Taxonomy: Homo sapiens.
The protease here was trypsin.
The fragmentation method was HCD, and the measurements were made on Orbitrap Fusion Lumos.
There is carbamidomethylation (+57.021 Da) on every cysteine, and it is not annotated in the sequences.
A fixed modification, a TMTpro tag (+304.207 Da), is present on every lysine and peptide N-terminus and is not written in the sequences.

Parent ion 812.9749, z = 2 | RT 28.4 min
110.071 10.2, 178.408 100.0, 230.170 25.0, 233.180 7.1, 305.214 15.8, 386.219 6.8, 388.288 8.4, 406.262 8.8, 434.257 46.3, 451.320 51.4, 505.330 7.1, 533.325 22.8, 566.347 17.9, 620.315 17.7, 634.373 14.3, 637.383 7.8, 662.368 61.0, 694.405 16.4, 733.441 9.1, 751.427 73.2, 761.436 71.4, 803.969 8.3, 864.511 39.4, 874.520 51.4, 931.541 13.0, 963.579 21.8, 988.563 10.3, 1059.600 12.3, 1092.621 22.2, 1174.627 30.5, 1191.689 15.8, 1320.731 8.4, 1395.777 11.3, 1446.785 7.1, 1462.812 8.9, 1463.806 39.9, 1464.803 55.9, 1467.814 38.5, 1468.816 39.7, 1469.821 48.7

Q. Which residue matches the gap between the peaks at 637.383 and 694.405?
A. They sit 57.022 apart, and that matches glycine (G) (residue mass 57.021).

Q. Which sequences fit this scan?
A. EVEVIGGADK - very high, 99%

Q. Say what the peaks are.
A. whole tag 305.21 | a1 406.26 | b1 434.26 | y1 451.32 | a2 505.33 | b2 533.33 | y2 566.35 | a3 634.37 | y3 637.38 | b3 662.37 | y4 694.41 | a4 733.44 | y5 751.43 | b4 761.44 | precursor-H2O++ 803.97 | y6 864.51 | b5 874.52 | b6 931.54 | y7 963.58 | b7 988.56 | b8 1059.60 | y8 1092.62 | b9 1174.63 | y9 1191.69

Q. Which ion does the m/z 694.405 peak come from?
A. m/z 694.405 is y4: the last 4 residues (GADK), charge 1+.

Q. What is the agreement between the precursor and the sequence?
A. The m/z should be 812.9737 in theory, so the error is +1.5 ppm.